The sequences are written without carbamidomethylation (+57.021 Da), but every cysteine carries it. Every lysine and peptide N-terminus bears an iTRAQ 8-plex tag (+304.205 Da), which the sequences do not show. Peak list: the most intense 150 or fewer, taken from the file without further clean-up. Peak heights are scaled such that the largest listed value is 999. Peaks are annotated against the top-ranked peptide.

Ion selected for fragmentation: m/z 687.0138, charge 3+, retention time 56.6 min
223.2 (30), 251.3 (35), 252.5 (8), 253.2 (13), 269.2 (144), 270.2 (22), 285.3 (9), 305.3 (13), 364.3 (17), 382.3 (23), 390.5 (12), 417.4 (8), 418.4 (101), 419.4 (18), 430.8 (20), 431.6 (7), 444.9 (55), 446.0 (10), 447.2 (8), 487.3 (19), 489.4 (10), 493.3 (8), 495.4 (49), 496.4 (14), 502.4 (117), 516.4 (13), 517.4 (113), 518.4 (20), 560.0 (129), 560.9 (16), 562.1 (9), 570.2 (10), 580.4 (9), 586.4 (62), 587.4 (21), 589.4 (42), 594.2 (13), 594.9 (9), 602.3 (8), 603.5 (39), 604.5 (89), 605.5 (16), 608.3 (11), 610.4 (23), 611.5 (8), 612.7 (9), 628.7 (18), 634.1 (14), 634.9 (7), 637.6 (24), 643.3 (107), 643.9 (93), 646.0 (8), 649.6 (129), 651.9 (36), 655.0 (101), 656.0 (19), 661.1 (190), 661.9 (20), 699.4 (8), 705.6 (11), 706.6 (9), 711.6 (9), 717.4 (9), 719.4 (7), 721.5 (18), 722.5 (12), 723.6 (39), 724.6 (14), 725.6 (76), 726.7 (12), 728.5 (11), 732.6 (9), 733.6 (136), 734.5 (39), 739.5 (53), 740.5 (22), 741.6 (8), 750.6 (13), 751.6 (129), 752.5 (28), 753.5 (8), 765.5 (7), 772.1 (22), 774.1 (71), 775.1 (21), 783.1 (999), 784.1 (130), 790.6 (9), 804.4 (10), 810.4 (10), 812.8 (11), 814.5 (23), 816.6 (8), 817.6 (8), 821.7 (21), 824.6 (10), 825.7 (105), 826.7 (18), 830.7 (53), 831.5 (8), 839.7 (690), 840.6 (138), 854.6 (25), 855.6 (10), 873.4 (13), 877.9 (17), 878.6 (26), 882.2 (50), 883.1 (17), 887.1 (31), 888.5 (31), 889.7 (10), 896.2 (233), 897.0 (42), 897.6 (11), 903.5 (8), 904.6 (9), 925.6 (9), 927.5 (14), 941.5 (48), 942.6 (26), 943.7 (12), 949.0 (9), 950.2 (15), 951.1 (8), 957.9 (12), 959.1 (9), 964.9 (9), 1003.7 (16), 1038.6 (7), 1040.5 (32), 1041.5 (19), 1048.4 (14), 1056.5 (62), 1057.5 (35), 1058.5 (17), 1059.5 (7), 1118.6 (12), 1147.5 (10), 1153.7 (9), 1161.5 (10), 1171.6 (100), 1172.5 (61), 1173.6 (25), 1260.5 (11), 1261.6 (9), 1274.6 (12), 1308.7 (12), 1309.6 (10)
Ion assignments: 269.2: y2 +HI | 382.3: y3 +L | 495.4: y4 +L | 610.4: y5 +D | 739.5: y6 +E | 854.6: y7 +D | 941.5: y8 +S | 1056.5: y9 +D | 1171.6: y10 +D | 655.0: y11(2+) +H | 772.1: y13(2+) +SF | 418.4: b1 +L | 517.4: b2 +V | 604.5: b3 +S | 751.6: b4 +F | 888.5: b5 +H | 444.9: b5(2+) | 502.4: b6(2+) +D | 560.0: b7(2+) +D | 603.5: b8(2+) +S | 661.1: b9(2+) +D | 725.6: b10(2+) +E | 783.1: b11(2+) +D | 839.7: b12(2+) +L | 896.2: b13(2+) +L | 643.3: b14(3+) +H | 251.3: y2-H2O | 733.6: b4-H2O | 651.9: b9-H2O(2+) | 887.1: b13-H2O(2+) | 419.4: b1+i | 496.4: y4+i | 518.4: b2+i | 605.5: b3+i | 611.5: y5+i | 734.5: b4-H2O+i | 740.5: y6+i | 752.5: b4+i | 855.6: y7+i | 889.7: b5+i | 942.6: y8+i | 1057.5: y9+i | 1172.5: y10+i
Leading candidate: LVSFHDDSDEDLLHI (0.99)
Mods: only the fixed ones; Calculated monoisotopic mass: 2058.0213 Da; Mass error: -0.8 ppm; Cleavages seen: 14 of 14; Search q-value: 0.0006; From protein: Cation-independent mannose-6-phosphate receptor (Igf2r, G3V824); Location: 2467-2481; Precursor neutral mass: 2058.020 Da; Order taken from the database: none

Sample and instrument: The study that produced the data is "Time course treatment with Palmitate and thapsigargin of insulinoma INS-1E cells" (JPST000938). The sample originates from Rattus rattus. Sample conditions: material: INS-1E insulinoma cells; strain: INS-1E. Cleaved with trypsin. Peptides were fragmented with CID and the spectra were recorded on LTQ Orbitrap Velos. Fragments were measured at unit resolution, so match them within 0.5 m/z.